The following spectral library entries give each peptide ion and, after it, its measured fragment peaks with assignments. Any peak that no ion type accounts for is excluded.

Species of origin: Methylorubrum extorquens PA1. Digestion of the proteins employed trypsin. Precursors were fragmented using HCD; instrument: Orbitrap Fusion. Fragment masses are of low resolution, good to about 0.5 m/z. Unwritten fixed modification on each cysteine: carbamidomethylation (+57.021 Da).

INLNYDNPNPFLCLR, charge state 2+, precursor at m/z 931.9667
175.2	29	y_1
228.1	75	b_2
448.2	28	y_3
805.5	46	y_6
923.1	46	precursor-18(2+)
1016.6	100	y_8
1017.6	20	y_8 iso1
1130.7	30	y_9
Certainty: 0.99

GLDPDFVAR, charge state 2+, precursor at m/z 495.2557
120.2	17	imm. F
143.2	80	a_2
157.1	21	y_1-18
171.0	50	b_2
175.2	20	y_1
246.2	38	y_2
286.2	17	b_3
345.2	13	y_3
352.6	39	y_6(2+)
410.4	12	y_7(2+)
486.7	60	precursor-18(2+)
492.4	42	y_4
607.3	24	y_5
704.4	100	y_6
705.4	31	y_6 iso1
819.4	22	y_7
Certainty: 0.99

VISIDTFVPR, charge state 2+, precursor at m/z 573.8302
120.2	8	imm. F
175.1	8	y_1
185.1	96	a_2
213.2	28	b_2
272.2	16	y_2 or a_3
282.1	25	b_3-18
300.1	18	b_3
371.2	7	y_3
510.4	6	b_5-18
518.4	7	y_4
524.4	6	y_9(2+)
564.7	15	precursor-18(2+)
619.4	23	y_5
734.5	32	y_6
735.5	15	y_6 iso1
847.7	11	y_7
934.6	100	y_8
935.7	29	y_8 iso1
Certainty: 0.99

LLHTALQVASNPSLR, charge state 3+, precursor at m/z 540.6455
175.2	33	y_1
389.3	52	b_7(2+)
472.4	54	y_4
535.1	50	precursor-18(3+)
649.3	31	b_6
673.4	100	y_6
744.5	36	y_7
777.5	41	b_7
876.6	34	b_8
Certainty: 0.99